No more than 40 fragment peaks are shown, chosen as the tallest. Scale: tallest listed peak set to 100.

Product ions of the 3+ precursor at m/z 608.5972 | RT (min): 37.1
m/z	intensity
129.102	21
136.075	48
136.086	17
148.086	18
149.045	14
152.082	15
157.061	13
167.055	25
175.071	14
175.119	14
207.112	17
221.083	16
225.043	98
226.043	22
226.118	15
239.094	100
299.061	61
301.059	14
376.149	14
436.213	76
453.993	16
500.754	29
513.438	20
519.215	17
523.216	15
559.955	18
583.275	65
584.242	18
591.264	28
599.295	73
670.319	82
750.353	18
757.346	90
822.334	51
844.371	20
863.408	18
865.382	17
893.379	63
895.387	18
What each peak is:
ion	m/z
imm(Y)	136.08
internal-SS-H2O	157.06
internal-SS	175.07
y1	175.12
y4	436.21
y5	583.28
b4	591.26
y6	670.32
y15-H2O(2+)	750.35
y7	757.35
b7	822.33
y8	844.37
a8	865.38
b8	893.38
Likeliest peptide: [Formyl]-DYRQSSGASSSSFSSSR (toss-up, 55%); alternatively DYRQS[Formyl]SGASSSSFSSSR (long shot, 10%); alternatively DYRQSS[Formyl]GASSSSFSSSR (long shot, 10%)
Positional isomers that this scan does not fully resolve.
Observed mass: 1822.770 Da

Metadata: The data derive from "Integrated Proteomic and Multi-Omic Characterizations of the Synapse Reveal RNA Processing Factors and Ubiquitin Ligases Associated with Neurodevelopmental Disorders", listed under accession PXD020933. Organisms in this study: Homo sapiens and Mus musculus. Conditions of this sample: material: cortex; genotype: wild type; treatment: immunoprecipitation with anti-DDX3X; time: adult; extract: immunoprecipitate. Protein cleavage by trypsin. Data were collected with HCD fragmentation on Q Exactive.